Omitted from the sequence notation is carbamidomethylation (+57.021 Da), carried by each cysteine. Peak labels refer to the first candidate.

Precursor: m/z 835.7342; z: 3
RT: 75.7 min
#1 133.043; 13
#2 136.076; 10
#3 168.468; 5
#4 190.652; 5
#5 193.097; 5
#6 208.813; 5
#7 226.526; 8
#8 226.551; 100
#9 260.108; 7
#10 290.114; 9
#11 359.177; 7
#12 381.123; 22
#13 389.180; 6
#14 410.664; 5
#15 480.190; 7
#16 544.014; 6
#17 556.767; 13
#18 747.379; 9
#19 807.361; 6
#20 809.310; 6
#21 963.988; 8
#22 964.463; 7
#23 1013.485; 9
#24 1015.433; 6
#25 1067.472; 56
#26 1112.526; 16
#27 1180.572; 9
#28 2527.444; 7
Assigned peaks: 1067.472 y(9); 1180.572 y(10); 963.988 y(17)++; 1013.485 y(18)++; 381.123 b(3); 480.190 b(4); 807.361 b(7); 193.097 a(2); 133.043 imm. C(cam); 136.076 imm. Y
Proposed peptide: GYCVVLDGQPVHIPYPEGYEGR
Estimated confidence: fairly confident
Could also be: none in contention
Modifications: only the fixed ones
Monoisotopic mass: 2504.1794 Da
Error: +0.5 ppm
Bonds covered: 6 of 21
Observed mass: 2504.181 Da

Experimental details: The sample was prepared from Fomitopsis pinicola. For digestion, trypsin was used. Run on Orbitrap Exploris 480.